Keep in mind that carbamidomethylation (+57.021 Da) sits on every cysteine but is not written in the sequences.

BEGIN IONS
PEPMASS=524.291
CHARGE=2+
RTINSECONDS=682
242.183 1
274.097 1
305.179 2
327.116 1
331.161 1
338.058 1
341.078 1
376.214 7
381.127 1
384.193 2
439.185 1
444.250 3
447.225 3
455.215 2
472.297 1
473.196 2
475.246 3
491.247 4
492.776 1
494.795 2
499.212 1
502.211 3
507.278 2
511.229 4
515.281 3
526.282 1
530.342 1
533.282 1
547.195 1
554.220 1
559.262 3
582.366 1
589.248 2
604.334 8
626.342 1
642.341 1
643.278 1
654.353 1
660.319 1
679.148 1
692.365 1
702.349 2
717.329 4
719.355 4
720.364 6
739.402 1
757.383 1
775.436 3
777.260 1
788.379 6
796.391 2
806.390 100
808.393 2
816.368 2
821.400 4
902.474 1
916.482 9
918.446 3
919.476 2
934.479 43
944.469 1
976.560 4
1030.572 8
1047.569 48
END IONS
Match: IKSDIDASAK - 99%
Monoisotopic mass: 1046.5608 Da
Intensity explained: 71%
Bond coverage: 7 of 9
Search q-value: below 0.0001
Protein: Membrane-bound lytic murein transglycosylase D (SAMN05444388_108155, A0A1M5RI78)
Taxon: Flavobacterium johnsoniae
Observed mass: 1046.567 Da
Residues the ladder does not order: S8-K10
Interpreted peaks:
y8: 806.390
precursor: 1047.569
y9: 934.479
y9-H2O: 916.482
y6: 604.334
y4: 376.214
y8-H2O: 788.379
y5: 491.247
y7: 719.355
b4: 444.250
precursor-H2O^2+: 515.281
y3: 305.179
b2: 242.183
b6-H2O: 654.353
int(KSD): 331.161

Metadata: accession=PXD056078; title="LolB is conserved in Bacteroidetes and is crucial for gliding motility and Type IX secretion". The sample originates from Flavobacterium johnsoniae. The protease here was trypsin. Instrument of acquisition: timsTOF Pro.